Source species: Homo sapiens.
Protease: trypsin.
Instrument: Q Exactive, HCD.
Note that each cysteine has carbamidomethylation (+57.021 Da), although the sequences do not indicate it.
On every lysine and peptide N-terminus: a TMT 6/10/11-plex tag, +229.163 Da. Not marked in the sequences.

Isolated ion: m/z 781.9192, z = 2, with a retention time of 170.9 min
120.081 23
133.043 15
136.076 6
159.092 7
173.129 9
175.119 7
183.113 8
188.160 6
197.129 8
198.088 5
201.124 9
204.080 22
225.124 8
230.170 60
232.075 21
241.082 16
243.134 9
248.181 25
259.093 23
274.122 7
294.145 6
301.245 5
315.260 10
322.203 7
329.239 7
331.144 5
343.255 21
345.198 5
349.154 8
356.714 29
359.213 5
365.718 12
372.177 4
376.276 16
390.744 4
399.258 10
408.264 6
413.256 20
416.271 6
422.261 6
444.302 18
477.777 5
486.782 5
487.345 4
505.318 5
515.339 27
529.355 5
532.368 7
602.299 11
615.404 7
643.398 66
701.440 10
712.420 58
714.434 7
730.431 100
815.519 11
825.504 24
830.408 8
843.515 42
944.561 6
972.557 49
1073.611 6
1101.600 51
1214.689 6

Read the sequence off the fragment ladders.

The 2+ precursor at m/z 781.9192 corresponds to a neutral mass of 1561.824 Da.

From a start of one proton (1.007), the b ions read from the N-terminal end:
b1 343.255: +342.248 = L/I with the terminal +229.16
b2 444.302: +101.047 = T
b3 515.339: +71.037 = A
b4 643.398: +128.059 = Q
b5 730.431: +87.033 = S
b6 843.515: +113.084 = L/I
b7 972.557: +129.042 = E
b8 1101.600: +129.043 = E
b9 1214.689: +113.089 = L/I
From the last b ion to the whole peptide (MH+ - H2O): 330.13 = an unread stretch

These steps get as far as LTAQSLEEL{330.13}, leaving the gaps open. Each L may be isoleucine.

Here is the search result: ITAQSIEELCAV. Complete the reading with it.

330.13 = C(+57.02)AV (calculated 330.136)
Whole peptide: calculated 1561.822 Da, measured 1561.824.

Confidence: confident
Explained peaks: y3 = 349.15; b1 = 343.26; b2 = 444.30; b3 = 515.34; b4 = 643.40; b5 = 730.43; b6 = 843.52; b7 = 972.56; b8 = 1101.60; b9 = 1214.69; y3-18 = 331.14; b5-18 = 712.42; b6-18 = 825.50; a1 = 315.26; a3 = 487.35; a4 = 615.40; a6 = 815.52; a7 = 944.56; a8 = 1073.61; SI-28 internal = 173.13; SI-18 internal = 183.11; SI internal = 201.12; CA-28 internal = 204.08; IE-18 internal = 225.12; CA internal = 232.08; EE-18 internal = 241.08; IE internal = 243.13; EE internal = 259.09; LC internal = 274.12; IEE internal = 372.18; C(cam) immonium = 133.04; intact tag = 230.17